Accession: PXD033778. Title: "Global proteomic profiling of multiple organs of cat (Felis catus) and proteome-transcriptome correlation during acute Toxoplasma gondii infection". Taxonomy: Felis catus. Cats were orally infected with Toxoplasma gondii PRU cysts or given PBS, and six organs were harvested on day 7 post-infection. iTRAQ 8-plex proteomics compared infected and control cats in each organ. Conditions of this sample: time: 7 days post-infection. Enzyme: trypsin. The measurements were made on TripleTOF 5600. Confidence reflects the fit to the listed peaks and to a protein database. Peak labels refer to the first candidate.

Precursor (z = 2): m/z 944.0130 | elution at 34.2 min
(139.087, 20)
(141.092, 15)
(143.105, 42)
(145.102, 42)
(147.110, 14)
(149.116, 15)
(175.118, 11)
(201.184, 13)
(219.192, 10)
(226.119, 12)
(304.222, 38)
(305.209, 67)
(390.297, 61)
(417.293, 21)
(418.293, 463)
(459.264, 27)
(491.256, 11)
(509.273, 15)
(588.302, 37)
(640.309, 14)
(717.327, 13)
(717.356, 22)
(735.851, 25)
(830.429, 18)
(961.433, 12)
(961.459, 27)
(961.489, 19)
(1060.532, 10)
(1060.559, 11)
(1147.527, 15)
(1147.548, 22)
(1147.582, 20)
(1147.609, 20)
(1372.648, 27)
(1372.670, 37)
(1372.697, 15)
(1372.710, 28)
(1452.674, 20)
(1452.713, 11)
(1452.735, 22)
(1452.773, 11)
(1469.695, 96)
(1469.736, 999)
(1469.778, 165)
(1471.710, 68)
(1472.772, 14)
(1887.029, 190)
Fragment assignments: {"y1": 175.118, "int PQ": 226.119, "tag ion": 305.209, "a1": 390.297, "b1": 418.293, "y4": 459.264, "int PPQSV": 509.273, "y5": 588.302, "int PPQSVM": 640.309, "y6": 717.356, "y7": 830.429, "y8": 961.489, "y9": 1060.559, "y10": 1147.582, "y12": 1372.697, "y13-NH3": 1452.713, "y13": 1469.736, "parent": 1887.029}
Peptide call: (+304.21)-LPPQSVMIEEVNAR, 99%
Mods: an iTRAQ 8-plex tag on the N-terminus
Molecular formula: C75[13C]7H139N22[15N]O25S
Monoisotopic mass: 1886.0238 Da
Mass error: -6.6 ppm
Explained intensity: 70%
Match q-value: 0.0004
Protein match: Dimethylaniline monooxygenase [N-oxide-forming] (FMO1, A0ABI7WAA9)
Neutral mass: 1886.011 Da
Residues whose order the peaks leave open: P3-Q4, V11-A13